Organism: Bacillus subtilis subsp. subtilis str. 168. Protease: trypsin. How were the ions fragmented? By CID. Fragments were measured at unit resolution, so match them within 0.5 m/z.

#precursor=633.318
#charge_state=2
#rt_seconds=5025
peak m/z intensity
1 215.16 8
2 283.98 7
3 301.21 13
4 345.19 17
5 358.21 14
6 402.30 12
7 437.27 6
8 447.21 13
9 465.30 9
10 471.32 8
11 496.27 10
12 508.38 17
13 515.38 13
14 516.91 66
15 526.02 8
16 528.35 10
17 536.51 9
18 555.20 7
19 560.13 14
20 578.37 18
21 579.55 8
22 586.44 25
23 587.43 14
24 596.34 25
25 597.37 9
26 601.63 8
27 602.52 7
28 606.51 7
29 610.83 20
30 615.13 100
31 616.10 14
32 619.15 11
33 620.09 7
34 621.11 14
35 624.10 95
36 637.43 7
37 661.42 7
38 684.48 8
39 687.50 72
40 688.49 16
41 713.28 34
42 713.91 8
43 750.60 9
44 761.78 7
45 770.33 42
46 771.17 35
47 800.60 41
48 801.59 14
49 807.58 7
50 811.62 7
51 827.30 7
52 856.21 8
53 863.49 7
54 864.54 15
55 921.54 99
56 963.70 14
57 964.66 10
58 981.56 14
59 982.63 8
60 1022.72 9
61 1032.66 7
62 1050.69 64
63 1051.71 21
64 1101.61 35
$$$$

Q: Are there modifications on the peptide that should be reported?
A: The answer is yes: carbamidomethylation on the N-terminus.

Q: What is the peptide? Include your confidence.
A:
1. (+57.02)-WTGGGIEYIGR (confidence 0.85)

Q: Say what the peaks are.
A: 508.38: y4 | 637.43: y5 | 750.60: y6 | 807.58: y7 | 864.54: y8 | 921.54: y9 | 1022.72: y10 | 402.30: b3 | 215.16: y2-NH3 | 345.19: b2 or y3 | 624.10: p-H2O 2+

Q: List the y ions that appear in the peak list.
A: y4, y5, y6, y7, y8, y9 and y10.